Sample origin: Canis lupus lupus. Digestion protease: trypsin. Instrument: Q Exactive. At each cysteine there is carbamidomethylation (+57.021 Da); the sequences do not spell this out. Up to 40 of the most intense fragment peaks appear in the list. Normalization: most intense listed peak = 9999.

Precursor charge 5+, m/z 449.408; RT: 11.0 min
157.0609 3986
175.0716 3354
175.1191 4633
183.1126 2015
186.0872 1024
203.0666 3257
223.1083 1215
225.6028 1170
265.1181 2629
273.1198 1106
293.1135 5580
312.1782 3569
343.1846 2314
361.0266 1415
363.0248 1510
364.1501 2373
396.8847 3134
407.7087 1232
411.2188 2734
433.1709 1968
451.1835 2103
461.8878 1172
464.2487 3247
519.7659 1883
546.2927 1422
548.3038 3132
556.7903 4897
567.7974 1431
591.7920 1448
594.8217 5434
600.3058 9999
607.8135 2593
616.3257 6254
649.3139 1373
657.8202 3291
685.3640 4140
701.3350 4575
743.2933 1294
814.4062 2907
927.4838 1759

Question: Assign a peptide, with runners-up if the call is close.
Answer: YEASYEVSDSGQLEHVHHR [very high]

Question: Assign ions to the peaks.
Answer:
175.0716: internal SD-CO
175.1191: y1
186.0872: internal GQ
203.0666: internal SD
265.1181: a2
273.1198: internal SGQ
293.1135: b2
312.1782: y2
343.1846: y5^2
364.1501: b3
407.7087: y6^2
433.1709: b4-H2O
451.1835: b4
464.2487: y7^2
519.7659: y8-NH3^2
548.3038: y4
556.7903: y9^2
591.7920: y10-NH3^2
600.3058: y10^2
657.8202: y11^2
685.3640: y5
701.3350: y12^2
743.2933: b6
814.4062: y6
927.4838: y7